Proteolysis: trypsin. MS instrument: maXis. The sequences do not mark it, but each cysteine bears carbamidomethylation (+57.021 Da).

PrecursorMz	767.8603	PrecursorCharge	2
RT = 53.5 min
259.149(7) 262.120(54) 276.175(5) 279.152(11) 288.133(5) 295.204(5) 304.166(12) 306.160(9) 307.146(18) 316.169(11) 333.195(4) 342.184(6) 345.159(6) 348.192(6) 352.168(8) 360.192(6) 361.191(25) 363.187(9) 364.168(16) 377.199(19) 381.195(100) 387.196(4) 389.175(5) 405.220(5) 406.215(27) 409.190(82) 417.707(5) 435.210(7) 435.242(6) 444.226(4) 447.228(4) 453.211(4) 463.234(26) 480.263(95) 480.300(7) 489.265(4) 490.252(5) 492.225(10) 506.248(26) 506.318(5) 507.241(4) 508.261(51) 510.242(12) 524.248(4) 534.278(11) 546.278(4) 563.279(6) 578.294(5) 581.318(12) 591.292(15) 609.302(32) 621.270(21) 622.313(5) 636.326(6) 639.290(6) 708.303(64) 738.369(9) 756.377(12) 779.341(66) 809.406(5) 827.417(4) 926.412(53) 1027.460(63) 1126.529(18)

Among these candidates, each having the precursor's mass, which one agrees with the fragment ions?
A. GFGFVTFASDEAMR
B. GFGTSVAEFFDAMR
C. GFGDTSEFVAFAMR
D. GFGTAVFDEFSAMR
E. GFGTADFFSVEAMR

A (GFGFVTFASDEAMR).

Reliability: very high, 99%
Ions assigned: b3 (262.120); GFV internal (304.166); y2 (306.160); FVT internal (348.192); FGF internal (352.168); y3 (377.199); a4 (381.195); b4 (409.190); a5 (480.263); b5-H2O (490.252); y4 (506.248); b5 (508.261); b6-H2O (591.292); b6 (609.302); y5 (621.270); y6 (708.303); b7-H2O (738.369); b7 (756.377); y7 (779.341); b8-H2O (809.406); b8 (827.417); y8 (926.412); y9 (1027.460); y10 (1126.529)